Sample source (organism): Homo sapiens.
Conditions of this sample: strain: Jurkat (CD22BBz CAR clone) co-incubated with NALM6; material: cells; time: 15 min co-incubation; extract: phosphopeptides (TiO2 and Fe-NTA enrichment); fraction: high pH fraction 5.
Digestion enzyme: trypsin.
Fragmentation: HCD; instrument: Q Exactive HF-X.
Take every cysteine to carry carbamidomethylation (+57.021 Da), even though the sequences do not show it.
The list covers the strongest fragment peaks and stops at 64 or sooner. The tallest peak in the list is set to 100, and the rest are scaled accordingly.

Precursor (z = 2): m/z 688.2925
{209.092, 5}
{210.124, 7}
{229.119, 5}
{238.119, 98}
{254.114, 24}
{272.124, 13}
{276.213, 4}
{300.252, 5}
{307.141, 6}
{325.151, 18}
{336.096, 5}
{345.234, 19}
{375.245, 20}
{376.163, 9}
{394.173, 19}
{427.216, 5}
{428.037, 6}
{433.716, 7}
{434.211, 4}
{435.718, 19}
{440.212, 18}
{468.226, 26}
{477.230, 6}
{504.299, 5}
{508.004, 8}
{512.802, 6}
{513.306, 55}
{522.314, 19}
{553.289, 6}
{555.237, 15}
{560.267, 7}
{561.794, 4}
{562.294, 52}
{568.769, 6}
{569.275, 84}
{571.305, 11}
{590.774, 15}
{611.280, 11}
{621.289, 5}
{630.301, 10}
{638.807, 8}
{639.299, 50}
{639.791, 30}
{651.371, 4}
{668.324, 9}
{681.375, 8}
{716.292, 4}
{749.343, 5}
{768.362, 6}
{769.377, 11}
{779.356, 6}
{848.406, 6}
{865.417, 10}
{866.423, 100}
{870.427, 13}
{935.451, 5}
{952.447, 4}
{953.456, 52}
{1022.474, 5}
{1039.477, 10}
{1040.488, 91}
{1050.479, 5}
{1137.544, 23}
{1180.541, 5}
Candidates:
1) S[Phospho]APSSPTLDCEK[Label:2H(4)] (high)
Modifications: phosphorylation on S1 and a SILAC label on K12
Theoretical neutral mass: 1374.5676 Da
Mass error: +2.1 ppm
Backbone bonds with an ion: 8 of 11
Source protein: Nuclear distribution protein nudE-like 1 (NDEL1, Q9GZM8)
Protein's organism: Homo sapiens
Order taken from the database: S1-A2, C10-K12
Fragment matches:
- y3+, 440.212
- y4+, 555.237
- y5+, 668.324
- y6+, 769.377
- y7+, 866.423
- y7++, 433.716
- y8+, 953.456
- y8++, 477.230
- y9+, 1040.488
- y10+, 1137.544
- y10++, 569.275
- b3+, 336.096
- y7-H2O+, 848.406
- y8-H2O+, 935.451
- y8-H2O++, 468.226
- y9-H2O+, 1022.474
- y10-H2O++, 560.267
- b3-H3PO4+, 238.119
- b4-H3PO4+, 325.151
- prec-H3PO4++, 639.299
- LD internal, 229.119
- PSS-H2O internal, 254.114
- PSS internal, 272.124
- PTLD internal, 427.216
- PTLDCE internal, 716.292